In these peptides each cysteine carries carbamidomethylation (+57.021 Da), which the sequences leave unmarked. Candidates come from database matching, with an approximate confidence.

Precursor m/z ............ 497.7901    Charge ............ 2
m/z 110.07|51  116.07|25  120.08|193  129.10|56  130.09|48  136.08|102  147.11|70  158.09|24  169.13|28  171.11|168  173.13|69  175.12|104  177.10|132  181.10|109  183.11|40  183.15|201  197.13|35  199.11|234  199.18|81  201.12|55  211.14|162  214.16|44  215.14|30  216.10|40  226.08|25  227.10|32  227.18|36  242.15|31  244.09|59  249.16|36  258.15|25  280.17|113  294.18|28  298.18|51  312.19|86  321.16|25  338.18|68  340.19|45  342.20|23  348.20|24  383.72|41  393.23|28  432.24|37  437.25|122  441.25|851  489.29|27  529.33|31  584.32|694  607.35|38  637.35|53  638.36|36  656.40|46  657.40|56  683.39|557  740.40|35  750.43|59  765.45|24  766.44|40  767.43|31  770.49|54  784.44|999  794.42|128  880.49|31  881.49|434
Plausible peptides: {"LPTVFVYR": "99%"}
Modifications: none | Precursor mass error: +0.9 ppm | Explained intensity: 78% | Neutral mass: 993.566 Da | Specificity: one end was not made by the enzyme
Annotated peaks:
784.44 y6
441.25 y7++
584.32 y4
683.39 y5
881.49 y7
199.11 int PT
183.15 a2
120.08 imm F
171.11 int PT-CO
211.14 b2
437.25 y3
280.17 int PTV-H2O
181.10 int PT-H2O
175.12 y1
136.08 imm Y
312.19 b3
173.13 int TV-CO
338.18 y2
657.40 b6
201.12 int TV
298.18 int PTV
183.11 int TV-H2O
432.24 y7-H2O++
294.18 b3-H2O
321.16 y2-NH3
158.09 y1-NH3
348.20 int TVF
342.20 y5++

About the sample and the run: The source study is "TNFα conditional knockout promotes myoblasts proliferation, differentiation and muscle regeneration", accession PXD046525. The sample is from Mus musculus. Recorded for this sample: material: primary myoblasts; genotype: floxed control (Tnf flox); time: 2 days differentiation; extract: cytoplasmic protein fraction. Proteolytic enzyme: trypsin. These are HCD spectra acquired on Orbitrap Exploris 480.